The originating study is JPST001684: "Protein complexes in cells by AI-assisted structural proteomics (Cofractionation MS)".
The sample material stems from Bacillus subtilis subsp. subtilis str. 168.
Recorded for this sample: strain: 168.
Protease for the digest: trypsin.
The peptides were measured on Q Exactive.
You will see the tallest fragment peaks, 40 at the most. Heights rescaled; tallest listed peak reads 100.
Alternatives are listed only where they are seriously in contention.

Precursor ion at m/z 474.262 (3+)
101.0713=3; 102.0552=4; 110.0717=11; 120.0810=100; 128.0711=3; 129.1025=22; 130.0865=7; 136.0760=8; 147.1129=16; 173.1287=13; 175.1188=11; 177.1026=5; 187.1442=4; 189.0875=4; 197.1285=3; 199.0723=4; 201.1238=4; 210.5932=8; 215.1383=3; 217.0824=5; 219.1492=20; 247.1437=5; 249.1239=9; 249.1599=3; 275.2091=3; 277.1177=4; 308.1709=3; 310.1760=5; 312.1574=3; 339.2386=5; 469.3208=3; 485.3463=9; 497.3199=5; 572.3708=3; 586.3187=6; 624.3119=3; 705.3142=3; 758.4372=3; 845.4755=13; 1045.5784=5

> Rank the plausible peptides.
  VFESLSDASPLKK | confident

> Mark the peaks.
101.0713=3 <unknown>; 102.0552=4 <Imm-E>; 110.0717=11 <unknown>; 120.0810=100 <Imm-F>; 128.0711=3 <unknown>; 129.1025=22 <y1-H2O>; 130.0865=7 <y1-NH3>; 136.0760=8 <unknown>; 147.1129=16 <y1>; 173.1287=13 <int SL-CO>; 175.1188=11 <unknown>; 177.1026=5 <unknown>; 187.1442=4 <unknown>; 189.0875=4 <int ES-CO>; 197.1285=3 <unknown>; 199.0723=4 <int ES-H2O>; 201.1238=4 <int SL>; 210.5932=8 <unknown>; 215.1383=3 <unknown>; 217.0824=5 <int ES>; 219.1492=20 <a2>; 247.1437=5 <b2>; 249.1239=9 <int FE-CO>; 249.1599=3 <unknown>; 275.2091=3 <y2>; 277.1177=4 <int FE>; 308.1709=3 <unknown>; 310.1760=5 <unknown>; 312.1574=3 <unknown>; 339.2386=5 <int PLK>; 469.3208=3 <unknown>; 485.3463=9 <y4>; 497.3199=5 <unknown>; 572.3708=3 <y5>; 586.3187=6 <unknown>; 624.3119=3 <unknown>; 705.3142=3 <unknown>; 758.4372=3 <y7>; 845.4755=13 <y8>; 1045.5784=5 <y10>

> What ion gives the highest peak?
Peak m/z 120.0810 -> Imm-F: the immonium ion of phenylalanine.